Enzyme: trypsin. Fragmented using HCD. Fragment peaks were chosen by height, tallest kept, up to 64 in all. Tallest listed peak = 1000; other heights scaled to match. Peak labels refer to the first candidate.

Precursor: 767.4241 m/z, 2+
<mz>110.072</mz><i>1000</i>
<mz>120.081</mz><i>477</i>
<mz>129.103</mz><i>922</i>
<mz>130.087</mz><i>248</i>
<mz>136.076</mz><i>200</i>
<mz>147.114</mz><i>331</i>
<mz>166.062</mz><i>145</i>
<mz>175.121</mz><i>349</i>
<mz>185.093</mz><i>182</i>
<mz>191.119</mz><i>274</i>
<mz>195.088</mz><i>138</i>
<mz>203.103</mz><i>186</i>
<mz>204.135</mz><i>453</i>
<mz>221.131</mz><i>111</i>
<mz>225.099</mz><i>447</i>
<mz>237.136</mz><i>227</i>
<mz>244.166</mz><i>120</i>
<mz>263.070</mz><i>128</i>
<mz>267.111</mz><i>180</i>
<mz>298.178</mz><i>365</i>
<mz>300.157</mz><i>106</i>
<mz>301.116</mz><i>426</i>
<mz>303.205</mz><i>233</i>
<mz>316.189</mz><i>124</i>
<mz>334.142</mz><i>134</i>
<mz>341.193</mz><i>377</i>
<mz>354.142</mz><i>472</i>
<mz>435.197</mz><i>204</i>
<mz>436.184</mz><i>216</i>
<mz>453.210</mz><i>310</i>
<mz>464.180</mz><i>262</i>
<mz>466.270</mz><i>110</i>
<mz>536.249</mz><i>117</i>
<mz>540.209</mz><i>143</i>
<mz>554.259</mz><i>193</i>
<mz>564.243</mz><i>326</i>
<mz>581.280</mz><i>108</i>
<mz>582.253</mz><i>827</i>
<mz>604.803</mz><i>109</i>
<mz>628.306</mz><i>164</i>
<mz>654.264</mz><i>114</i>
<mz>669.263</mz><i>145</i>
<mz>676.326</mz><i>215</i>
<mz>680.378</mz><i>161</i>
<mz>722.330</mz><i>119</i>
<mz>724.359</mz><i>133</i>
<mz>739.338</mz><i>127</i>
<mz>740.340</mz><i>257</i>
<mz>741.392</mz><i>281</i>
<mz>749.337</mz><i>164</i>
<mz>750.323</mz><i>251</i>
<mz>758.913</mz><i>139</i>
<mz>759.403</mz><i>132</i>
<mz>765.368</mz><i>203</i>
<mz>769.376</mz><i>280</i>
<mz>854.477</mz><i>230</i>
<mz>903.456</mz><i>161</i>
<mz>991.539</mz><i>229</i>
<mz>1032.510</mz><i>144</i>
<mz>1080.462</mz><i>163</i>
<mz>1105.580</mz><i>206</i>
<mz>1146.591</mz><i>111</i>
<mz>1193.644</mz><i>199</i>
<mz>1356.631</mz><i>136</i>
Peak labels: 147.114: y1, 204.135: y2, 341.193: y3, 628.306: y6, 741.392: y7, 854.477: y8, 991.539: y9, 1105.580: y10, 203.103: b2, 316.189: b3, 680.378: b6, 1193.644: b11, 129.103: y1-18, 130.087: y1-17, 724.359: y7-17, 185.093: b2-18, 298.178: b3-18, 758.913: parent-17^2+, 110.072: imm(H)
Sequence: TTLLNHILTADHGK (0.99)
Molecular formula: C67H112N20O21
Calculated monoisotopic mass: 1532.8311 Da
Error: +1.7 ppm
Residues the ladder does not order: T9-D11